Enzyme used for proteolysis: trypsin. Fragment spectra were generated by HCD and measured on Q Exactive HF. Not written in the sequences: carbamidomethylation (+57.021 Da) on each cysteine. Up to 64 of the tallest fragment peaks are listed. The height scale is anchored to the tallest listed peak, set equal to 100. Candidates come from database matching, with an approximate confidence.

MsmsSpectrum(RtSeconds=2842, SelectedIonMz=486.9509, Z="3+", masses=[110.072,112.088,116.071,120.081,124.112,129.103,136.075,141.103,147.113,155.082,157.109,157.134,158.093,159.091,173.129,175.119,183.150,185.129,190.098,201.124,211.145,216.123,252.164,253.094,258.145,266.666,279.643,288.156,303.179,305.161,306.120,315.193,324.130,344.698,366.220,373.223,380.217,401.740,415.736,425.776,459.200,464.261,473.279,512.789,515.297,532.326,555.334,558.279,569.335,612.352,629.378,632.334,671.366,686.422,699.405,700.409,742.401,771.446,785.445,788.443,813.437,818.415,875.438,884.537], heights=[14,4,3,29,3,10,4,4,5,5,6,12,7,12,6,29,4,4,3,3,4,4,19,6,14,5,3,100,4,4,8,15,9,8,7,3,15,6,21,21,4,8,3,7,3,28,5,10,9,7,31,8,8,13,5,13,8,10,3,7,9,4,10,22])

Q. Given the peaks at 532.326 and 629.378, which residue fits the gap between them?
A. Peak-to-peak difference 97.052; matches proline (P), residue mass 97.053.

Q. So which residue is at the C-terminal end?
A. The residue is arginine (R).

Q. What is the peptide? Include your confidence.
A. {"RRFDLAAPPLFR": "very strong"}

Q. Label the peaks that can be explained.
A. 175.12 [y1 +R], 532.33 [y4 +PLF], 266.67 [y4^2], 629.38 [y5 +P], 315.19 [y5^2], 700.41 [y6 +A], 771.45 [y7 +A], 884.54 [y8 +L], 157.11 [b2^2 +RR], 288.16 [b4^2 +FD], 344.70 [b5^2 +L], 380.22 [b6^2 +A], 415.74 [b7^2 +A], 464.26 [b8^2 +P], 512.79 [b9^2 +P], 569.34 [b10^2 +L], 158.09 [y1-NH3], 305.16 [y2-NH3], 515.30 [y4-NH3], 612.35 [y5-NH3], 558.28 [b4-NH3], 279.64 [b4-NH3^2], 671.37 [b5-NH3], 742.40 [b6-NH3], 813.44 [b7-NH3], 157.13 [int(LA-CO)], 183.15 [int(PL-CO)], 185.13 [int(LA)], 211.15 [int(PL)], 112.09 [immonium R-NH3], 120.08 [immonium F]